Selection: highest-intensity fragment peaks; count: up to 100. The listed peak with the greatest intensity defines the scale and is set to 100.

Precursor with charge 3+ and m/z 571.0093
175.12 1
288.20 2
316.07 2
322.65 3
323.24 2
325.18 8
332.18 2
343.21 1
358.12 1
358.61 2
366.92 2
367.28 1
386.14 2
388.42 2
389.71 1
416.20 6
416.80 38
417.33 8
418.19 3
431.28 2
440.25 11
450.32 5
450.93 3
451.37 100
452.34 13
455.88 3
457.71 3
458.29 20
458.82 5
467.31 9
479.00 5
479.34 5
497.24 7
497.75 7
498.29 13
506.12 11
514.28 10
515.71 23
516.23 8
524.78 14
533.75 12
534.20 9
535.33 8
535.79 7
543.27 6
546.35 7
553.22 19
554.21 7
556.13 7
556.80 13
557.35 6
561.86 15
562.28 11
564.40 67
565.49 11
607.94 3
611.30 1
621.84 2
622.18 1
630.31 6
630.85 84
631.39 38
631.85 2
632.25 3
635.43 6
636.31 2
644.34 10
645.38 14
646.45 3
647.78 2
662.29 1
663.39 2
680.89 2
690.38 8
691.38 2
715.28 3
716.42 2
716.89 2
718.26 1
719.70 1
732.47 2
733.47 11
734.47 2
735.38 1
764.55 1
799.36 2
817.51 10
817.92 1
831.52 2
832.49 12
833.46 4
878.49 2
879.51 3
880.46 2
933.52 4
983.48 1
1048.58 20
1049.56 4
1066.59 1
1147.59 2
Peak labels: 451.37 y1+; 630.85 b9++; 564.40 y2+; 416.80 b5++; 515.71 b7-H2O++; 1048.58 b7+; 458.29 b6-H2O++ or b2-NH3+; 524.78 b7++; 452.34 y1+ isotope; 832.49 b5+; 565.49 y2+ isotope; 440.25 y5++; 733.47 b4+; 467.31 b6++; 833.46 b5+ isotope; 1049.56 b7+ isotope; 933.52 b6+; 879.51 y5+; 734.47 b4+ isotope; 880.46 y5+ isotope
Best match: [TMTpro]-LGEEVTDVLK[TMTpro]
Assignment confidence: 0.99
Modifications: a TMTpro tag on the N-terminus and a TMTpro tag on K10
Chemical formula: C64[13C]14H133N13[15N]4O24
Mass error: +0.0 ppm
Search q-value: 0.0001
Protein: D-amino-acid oxidase (KY5_6957c, A0A291QKJ9)
Protein positions: 179-188
Neutral mass: 1710.006 Da
Residues the ladder does not order: L1-E4

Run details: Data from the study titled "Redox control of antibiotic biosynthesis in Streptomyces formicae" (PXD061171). Organism of origin: Streptomyces formicae. Conditions of this sample: material: whole-cell biomass; medium: SFM agar; time: 5 days growth. The proteins underwent trypsin digestion. Acquisition details: instrument Orbitrap Eclipse, fragmentation CID. Expect fragment mass errors of up to 0.5 m/z.